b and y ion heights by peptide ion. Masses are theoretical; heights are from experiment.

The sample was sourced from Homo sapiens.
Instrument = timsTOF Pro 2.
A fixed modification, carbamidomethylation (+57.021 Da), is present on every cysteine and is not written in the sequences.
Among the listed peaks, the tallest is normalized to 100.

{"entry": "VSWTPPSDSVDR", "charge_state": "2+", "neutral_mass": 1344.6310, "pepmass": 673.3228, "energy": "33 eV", "ions": [[373.1870, 27, "b3"], [474.2347, 69, "b4"], [476.2463, 4, "y4"], [591.2733, 11, "y5"], [668.3402, 24, "b6"], [678.3053, 11, "y6"], [775.3581, 54, "y7"], [872.4108, 100, "y8"], [973.4585, 48, "y9"], [1246.5698, 19, "y11"]]}

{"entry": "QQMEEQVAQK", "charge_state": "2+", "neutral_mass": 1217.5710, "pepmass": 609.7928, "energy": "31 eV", "ions": [[275.1714, 39, "y2"], [346.2085, 43, "y3"], [388.1649, 36, "b3"], [445.2769, 48, "y4"], [517.2075, 31, "b4"], [573.3355, 53, "y5"], [646.2501, 43, "b5"], [702.3781, 100, "y6"], [831.4207, 47, "y7"], [944.4142, 36, "b8"], [962.4612, 44, "y8"], [1090.5198, 7, "y9"]]}

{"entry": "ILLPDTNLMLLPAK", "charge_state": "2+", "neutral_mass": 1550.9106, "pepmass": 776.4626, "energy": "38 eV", "ions": [[227.1754, 39, "b2"], [315.2027, 29, "y3"], [340.2595, 32, "b3"], [428.2867, 22, "y4"], [541.3708, 24, "y5"], [552.3392, 39, "b5"], [653.3868, 19, "b6"], [672.4113, 13, "y6"], [767.4298, 30, "b7"], [785.4954, 24, "y7"], [880.5139, 19, "b8"], [899.5383, 18, "y8"], [1000.5859, 26, "y9"], [1011.5543, 5, "b9"], [1115.6129, 21, "y10"], [1124.6384, 19, "b10"], [1212.6656, 100, "y11"], [1237.7224, 11, "b11"], [1325.7498, 18, "y12"], [1438.8337, 5, "y13"]]}

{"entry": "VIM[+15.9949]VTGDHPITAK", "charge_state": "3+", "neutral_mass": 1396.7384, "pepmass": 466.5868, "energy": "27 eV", "ions": [[213.1598, 30, "b2"], [265.1708, 49, "y5++"], [319.1976, 38, "y3"], [333.7003, 43, "y6++"], [360.1952, 36, "b3"], [419.7245, 39, "y8++"], [432.2816, 18, "y4"], [459.2636, 5, "b4"], [470.2484, 86, "y9++"], [519.7825, 77, "y10++"], [529.3344, 69, "y5"], [593.3002, 100, "y11++"], [649.8423, 35, "y12++"], [666.3933, 26, "y6"], [838.4418, 75, "y8"], [869.4186, 31, "b8"], [939.4894, 81, "y9"], [1038.5579, 27, "y10"]]}

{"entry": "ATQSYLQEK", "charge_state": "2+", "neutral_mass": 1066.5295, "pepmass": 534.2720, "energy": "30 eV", "ions": [[276.1554, 8, "y2"], [388.1827, 10, "b4"], [404.2140, 40, "y3"], [517.2980, 12, "y4"], [551.2460, 7, "b5"], [664.3301, 8, "b6"], [680.3614, 30, "y5"], [767.3934, 100, "y6"], [792.3887, 8, "b7"], [895.4520, 57, "y7"], [921.4312, 7, "b8"], [996.4996, 6, "y8"]]}

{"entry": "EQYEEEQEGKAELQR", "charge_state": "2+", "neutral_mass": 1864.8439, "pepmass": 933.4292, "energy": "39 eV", "ions": [[258.1085, 45, "b2"], [416.2616, 45, "y3"], [550.2144, 49, "b4"], [616.3413, 100, "y5"], [679.2570, 10, "b5"], [744.4363, 38, "y6"], [801.4577, 25, "y7"], [808.2996, 70, "b6"], [930.5003, 24, "y8"], [936.3582, 38, "b7"], [1058.5590, 48, "y9"], [1065.4008, 30, "b8"], [1445.6866, 10, "y12"], [1608.7500, 40, "y13"]]}

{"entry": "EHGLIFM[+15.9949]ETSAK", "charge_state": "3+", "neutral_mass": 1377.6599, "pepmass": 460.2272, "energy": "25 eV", "ions": [[324.1302, 73, "b3"], [349.1870, 65, "b6++"], [406.2296, 89, "y4"], [422.7047, 100, "b7++"], [437.2143, 61, "b4"], [535.2722, 80, "y5"], [550.2984, 90, "b5"], [682.3076, 65, "y6"], [697.3668, 66, "b6"], [829.3760, 82, "y7"]]}

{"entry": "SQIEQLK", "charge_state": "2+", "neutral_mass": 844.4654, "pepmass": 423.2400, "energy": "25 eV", "ions": [[216.0979, 9, "b2"], [260.1969, 12, "y2"], [329.1819, 9, "b3"], [388.2554, 33, "y3"], [458.2245, 9, "b4"], [517.2980, 44, "y4"], [630.3821, 100, "y5"], [758.4407, 7, "y6"]]}

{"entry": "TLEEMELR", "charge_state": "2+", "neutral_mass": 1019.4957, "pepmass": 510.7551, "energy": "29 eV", "ions": [[215.1390, 15, "b2"], [288.2030, 14, "y2"], [344.1816, 10, "b3"], [417.2456, 9, "y3"], [473.2242, 9, "b4"], [548.2861, 15, "y4"], [677.3287, 29, "y5"], [733.3073, 9, "b6"], [806.3713, 100, "y6"], [919.4553, 2, "y7"]]}

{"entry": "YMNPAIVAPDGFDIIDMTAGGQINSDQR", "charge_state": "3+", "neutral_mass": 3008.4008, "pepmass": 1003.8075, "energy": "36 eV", "ions": [[409.1540, 22, "b3"], [418.2045, 77, "y3"], [505.2365, 60, "y4"], [506.2068, 48, "b4"], [523.2547, 100, "y10++"], [573.7785, 34, "y11++"], [577.2439, 92, "b5"], [619.2794, 73, "y5"], [690.3279, 61, "b6"], [732.3635, 60, "y6"], [789.3964, 79, "b7"], [860.4221, 25, "y7"], [860.4335, 72, "b8"], [917.4435, 64, "y8"], [974.4650, 86, "y9"], [1045.5021, 13, "y10"], [1075.4946, 85, "y20++"], [1111.0132, 59, "y21++"], [1129.5347, 73, "b11"], [1146.5498, 11, "y11"], [1160.5474, 13, "y22++"], [1301.1343, 46, "y25++"], [1392.6172, 35, "y13"]]}